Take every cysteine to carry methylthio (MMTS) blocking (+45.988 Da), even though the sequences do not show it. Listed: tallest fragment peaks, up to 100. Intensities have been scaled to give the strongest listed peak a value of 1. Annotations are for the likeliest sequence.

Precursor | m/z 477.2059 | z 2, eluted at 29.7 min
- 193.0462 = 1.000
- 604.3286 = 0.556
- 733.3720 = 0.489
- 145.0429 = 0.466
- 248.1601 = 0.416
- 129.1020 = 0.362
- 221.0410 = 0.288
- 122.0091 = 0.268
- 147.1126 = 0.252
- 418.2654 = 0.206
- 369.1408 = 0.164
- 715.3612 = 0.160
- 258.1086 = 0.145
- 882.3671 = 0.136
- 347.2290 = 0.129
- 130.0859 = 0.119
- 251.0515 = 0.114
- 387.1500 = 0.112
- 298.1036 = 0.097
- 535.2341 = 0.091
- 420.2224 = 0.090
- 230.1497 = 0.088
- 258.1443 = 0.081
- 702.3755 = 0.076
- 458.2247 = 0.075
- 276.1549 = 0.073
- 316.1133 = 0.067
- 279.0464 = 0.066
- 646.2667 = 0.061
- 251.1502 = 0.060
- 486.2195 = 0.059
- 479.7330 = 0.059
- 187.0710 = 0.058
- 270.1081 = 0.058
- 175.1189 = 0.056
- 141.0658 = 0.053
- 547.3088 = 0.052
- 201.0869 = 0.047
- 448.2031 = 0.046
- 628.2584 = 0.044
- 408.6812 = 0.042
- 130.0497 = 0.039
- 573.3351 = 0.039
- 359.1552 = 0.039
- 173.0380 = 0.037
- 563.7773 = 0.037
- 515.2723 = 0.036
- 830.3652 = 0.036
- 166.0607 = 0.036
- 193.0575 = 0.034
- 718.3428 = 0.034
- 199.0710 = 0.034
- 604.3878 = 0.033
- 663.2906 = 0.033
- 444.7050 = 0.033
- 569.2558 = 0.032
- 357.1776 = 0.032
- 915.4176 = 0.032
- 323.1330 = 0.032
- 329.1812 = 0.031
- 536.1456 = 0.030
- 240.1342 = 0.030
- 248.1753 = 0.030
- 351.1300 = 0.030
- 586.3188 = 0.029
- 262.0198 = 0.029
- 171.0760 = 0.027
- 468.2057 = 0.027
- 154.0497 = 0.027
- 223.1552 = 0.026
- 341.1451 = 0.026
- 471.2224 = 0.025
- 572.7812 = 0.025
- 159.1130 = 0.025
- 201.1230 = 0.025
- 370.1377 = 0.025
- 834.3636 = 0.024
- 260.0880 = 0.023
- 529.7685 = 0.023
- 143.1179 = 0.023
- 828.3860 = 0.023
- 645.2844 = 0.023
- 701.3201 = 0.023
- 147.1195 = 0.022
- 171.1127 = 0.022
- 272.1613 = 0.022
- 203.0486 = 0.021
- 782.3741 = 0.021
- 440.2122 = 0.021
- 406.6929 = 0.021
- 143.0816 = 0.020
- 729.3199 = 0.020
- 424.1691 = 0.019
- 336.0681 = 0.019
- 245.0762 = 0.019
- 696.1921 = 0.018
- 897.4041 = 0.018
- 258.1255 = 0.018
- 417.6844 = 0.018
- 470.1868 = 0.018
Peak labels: y1-H2O = 129.10 | y1-NH3 = 130.09 | internal AV-CO = 143.12 | y1 = 147.11 | internal AV = 171.11 | internal EG = 187.07 | a2 = 193.05 | internal EA = 201.09 | y4-NH3²⁺ = 201.12 | b2 = 221.04 | y2-H2O = 230.15 | y2 = 248.16 | internal CE-CO = 251.05 | internal GEA = 258.11 | internal AVT = 272.16 | internal CE = 279.05 | internal EGE-H2O = 298.10 | internal EGE = 316.11 | internal CEG = 336.07 | y3 = 347.23 | internal GEAV = 357.18 | internal EGEA = 387.15 | y4 = 418.27 | precursor-H2O²⁺ = 468.21 | b5 = 536.15 | y5 = 547.31 | y6-H2O = 586.32 | y6 = 604.33 | y7-H2O = 715.36 | y7 = 733.37 | y8 = 882.37
Rank 1: ACEGEAVTK
How sure: 0.99
Formula: C37H64N10O15S2
Monoisotopic mass: 952.3994 Da
Matched intensity: 61%
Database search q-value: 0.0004
Specificity: one end was not made by the enzyme
Order not shown by the fragments: none

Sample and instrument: The biological material was derived from Marchantia polymorpha. The peptides result from digestion with trypsin. Run on Orbitrap Exploris 480, fragmented with HCD.